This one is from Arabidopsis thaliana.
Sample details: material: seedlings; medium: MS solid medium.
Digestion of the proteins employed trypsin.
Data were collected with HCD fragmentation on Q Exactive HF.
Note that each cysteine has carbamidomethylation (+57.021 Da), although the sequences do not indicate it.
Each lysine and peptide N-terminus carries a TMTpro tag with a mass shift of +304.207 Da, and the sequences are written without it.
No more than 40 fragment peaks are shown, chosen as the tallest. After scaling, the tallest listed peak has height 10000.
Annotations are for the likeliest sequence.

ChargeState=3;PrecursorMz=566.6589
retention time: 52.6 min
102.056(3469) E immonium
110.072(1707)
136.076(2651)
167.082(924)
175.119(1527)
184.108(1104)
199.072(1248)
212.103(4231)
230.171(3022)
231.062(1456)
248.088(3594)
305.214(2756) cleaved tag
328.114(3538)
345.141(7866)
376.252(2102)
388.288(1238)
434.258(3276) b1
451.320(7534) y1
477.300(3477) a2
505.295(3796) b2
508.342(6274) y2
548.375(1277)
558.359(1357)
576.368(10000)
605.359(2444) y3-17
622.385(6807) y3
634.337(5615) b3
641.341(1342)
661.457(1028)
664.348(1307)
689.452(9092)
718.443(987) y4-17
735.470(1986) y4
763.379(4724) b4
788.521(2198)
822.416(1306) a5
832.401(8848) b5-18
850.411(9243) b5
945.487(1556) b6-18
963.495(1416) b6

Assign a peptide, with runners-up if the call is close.
EAEESIINGK (99%)

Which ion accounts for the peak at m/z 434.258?
The ion b1 gives the peak at m/z 434.258; it corresponds to the first residue (E), charge 1+.